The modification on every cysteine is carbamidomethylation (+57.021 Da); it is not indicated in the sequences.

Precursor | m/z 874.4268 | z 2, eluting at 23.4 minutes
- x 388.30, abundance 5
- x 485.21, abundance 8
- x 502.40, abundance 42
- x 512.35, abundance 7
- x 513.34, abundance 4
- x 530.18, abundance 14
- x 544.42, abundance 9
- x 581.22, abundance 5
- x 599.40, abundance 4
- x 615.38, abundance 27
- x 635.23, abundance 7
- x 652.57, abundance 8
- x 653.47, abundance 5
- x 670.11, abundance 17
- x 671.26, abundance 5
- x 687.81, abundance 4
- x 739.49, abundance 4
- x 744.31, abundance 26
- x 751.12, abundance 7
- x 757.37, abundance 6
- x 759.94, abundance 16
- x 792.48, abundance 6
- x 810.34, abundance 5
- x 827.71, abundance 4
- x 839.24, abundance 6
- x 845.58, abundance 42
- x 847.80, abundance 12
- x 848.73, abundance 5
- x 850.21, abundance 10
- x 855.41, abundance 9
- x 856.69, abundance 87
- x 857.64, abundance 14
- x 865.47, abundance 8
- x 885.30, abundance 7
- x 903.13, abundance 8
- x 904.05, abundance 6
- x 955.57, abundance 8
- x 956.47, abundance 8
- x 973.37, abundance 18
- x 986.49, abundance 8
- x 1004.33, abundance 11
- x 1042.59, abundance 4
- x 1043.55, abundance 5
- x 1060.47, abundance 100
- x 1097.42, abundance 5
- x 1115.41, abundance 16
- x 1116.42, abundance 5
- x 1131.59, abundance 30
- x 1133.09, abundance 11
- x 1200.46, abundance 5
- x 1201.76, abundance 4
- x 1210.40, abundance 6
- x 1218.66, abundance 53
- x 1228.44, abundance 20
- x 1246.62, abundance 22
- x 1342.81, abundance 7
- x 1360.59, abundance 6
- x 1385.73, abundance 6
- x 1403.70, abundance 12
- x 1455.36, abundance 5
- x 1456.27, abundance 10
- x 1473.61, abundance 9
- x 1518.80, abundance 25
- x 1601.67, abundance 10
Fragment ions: 388.30 = y3, 502.40 = y4, 615.38 = y5, 744.31 = y6, 845.58 = y7, 973.37 = y8, 1060.47 = y9, 1131.59 = y10, 1218.66 = y11, 1403.70 = y13, 1518.80 = y14, 759.94 = y14++, 530.18 = b5, 1004.33 = b10, 1246.62 = b12, 1360.59 = b13, 1473.61 = b14, 1601.67 = b15, 485.21 = y4-NH3, 955.57 = y8-H2O, 1042.59 = y9-H2O, 1043.55 = y9-NH3, 1200.46 = y11-H2O, 1385.73 = y13-H2O, 512.35 = b5-H2O, 599.40 = b6-H2O, 670.11 = b7-H2O, 757.37 = b8-H2O, 885.30 = b9-H2O, 986.49 = b10-H2O, 1115.41 = b11-H2O, 1228.44 = b12-H2O, 865.47 = p-H2O++
Potential peptides:
1. TQN(deam)GQSASQTEINLQK (98%)
Chemical formula: C70H118N22O30
Precursor mass error: +0.4 ppm
Cleavages seen: 13 of 15
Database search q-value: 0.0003
Observed mass: 1746.839 Da
Order taken from the database: T1-Q2, G4-Q5

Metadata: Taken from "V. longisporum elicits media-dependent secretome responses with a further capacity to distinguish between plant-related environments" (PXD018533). Origin (species): Verticillium longisporum. Recorded for this sample: strain: Vl43; material: culture supernatant (exoproteome); medium: simulated xylem medium; time: 4 days in test medium after 4 days pre-culture. Digest: trypsin. Fragmentation was carried out by CID, with LTQ Orbitrap Velos as the instrument. Expect fragment mass errors of up to 0.5 m/z.